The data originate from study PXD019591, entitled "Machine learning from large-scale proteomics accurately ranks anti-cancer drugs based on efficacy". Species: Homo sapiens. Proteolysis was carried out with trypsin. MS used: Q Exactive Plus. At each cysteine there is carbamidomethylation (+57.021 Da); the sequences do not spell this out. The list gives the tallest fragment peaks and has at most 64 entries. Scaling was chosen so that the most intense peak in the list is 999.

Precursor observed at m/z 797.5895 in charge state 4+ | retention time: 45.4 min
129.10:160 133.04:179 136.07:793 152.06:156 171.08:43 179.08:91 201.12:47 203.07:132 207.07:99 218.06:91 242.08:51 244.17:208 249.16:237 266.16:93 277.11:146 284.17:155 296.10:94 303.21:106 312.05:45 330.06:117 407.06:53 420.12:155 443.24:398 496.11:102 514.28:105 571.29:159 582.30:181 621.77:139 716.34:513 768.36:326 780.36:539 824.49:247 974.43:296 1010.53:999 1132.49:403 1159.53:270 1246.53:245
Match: DSGCYISSGNSDNGKEDLESENLSDMVHK
Assignment confidence: 0.90
Modified residues: only the fixed ones
Molecular formula: C127H199N37O55S2
Theoretical neutral mass: 3186.3354 Da
Intensity explained: 25%
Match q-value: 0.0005
Protein's organism: Homo sapiens
Precursor neutral mass: 3186.329 Da
Residues the ladder does not order: D1-S2, G3-C4, Y5-I6, S7-E19, S20-L23, S24-D25, M26-V27, H28-K29
Labelled peaks: y2 = 284.17 | y4 = 514.28 | y6 = 716.34 | y10 = 1159.53 | y23^2 = 1246.53 | b2 = 203.07 | b4 = 420.12 | y1-H2O = 129.10 | y2-H2O = 266.16 | b3-H2O = 242.08 | imm. C(cam) = 133.04